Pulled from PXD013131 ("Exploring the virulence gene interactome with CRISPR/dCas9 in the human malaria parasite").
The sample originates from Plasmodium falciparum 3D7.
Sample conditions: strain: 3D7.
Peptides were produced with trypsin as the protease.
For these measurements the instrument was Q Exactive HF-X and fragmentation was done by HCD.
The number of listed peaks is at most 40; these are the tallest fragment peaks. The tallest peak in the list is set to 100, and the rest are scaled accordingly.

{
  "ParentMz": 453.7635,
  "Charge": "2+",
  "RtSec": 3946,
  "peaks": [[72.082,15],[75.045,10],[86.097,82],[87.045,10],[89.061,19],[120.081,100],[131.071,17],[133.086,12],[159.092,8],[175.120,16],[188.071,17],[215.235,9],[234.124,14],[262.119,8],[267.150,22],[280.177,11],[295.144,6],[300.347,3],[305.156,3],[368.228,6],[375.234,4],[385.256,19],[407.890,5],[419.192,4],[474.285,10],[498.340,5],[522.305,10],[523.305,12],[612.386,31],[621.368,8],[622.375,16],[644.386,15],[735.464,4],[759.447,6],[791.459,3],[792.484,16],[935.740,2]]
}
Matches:
* FFNIPLR - 99%
Elemental formula: C45H67N11O9; Calculated monoisotopic mass: 905.5123 Da; Precursor mass error: +0.1 ppm; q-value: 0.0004; Species: Plasmodium falciparum; Precursor neutral mass: 905.512 Da
Peak identities: 175.120 y1 | 385.256 y3 | 498.340 y4 | 612.386 y5 | 759.447 y6 | 295.144 b2 | 368.228 y3-17 | 267.150 a2 | 234.124 int. FN-28 | 262.119 int. FN | 86.097 Imm-L/I | 120.081 Imm-F